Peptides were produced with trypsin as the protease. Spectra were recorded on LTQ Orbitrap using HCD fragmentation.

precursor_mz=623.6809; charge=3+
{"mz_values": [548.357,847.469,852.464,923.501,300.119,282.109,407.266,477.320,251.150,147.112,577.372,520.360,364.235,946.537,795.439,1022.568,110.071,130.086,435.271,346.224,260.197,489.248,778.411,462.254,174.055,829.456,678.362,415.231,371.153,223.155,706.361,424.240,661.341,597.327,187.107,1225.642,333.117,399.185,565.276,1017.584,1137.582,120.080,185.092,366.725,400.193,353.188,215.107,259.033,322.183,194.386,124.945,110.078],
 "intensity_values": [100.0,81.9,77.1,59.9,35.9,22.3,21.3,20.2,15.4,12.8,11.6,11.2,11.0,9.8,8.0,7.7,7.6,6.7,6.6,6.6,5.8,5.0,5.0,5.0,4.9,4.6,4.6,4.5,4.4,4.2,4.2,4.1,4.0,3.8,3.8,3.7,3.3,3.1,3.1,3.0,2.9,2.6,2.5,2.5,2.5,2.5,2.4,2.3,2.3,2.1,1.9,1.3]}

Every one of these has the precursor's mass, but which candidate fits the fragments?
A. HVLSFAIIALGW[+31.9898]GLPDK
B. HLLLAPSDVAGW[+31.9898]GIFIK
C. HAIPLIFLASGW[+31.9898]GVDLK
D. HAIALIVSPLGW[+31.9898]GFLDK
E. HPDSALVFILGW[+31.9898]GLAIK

Selected: B, HLLLAPSDVAGW[+31.9898]GIFIK.

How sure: 90%
Matched peaks: 147.112 [y1], 260.197 [y2], 407.266 [y3], 577.372 [y5], 795.439 [y6], 852.464 [y7], 923.501 [y8], 462.254 [y8++], 1022.568 [y9], 661.341 [y12++], 251.150 [b2], 364.235 [b3], 477.320 [b4], 548.357 [b5], 366.725 [b7++], 847.469 [b8], 424.240 [b8++], 946.537 [b9], 1017.584 [b10], 130.086 [y1-NH3], 778.411 [y6-NH3], 346.224 [b3-H2O], 829.456 [b8-H2O], 415.231 [b8-H2O++], 223.155 [a2], 520.360 [a5], 185.092 [internal-PS], 282.109 [internal-PSD-H2O], 300.119 [internal-PSD], 333.117 [internal-GW[+31.9898]G], 110.071 [H immonium], 120.080 [F immonium]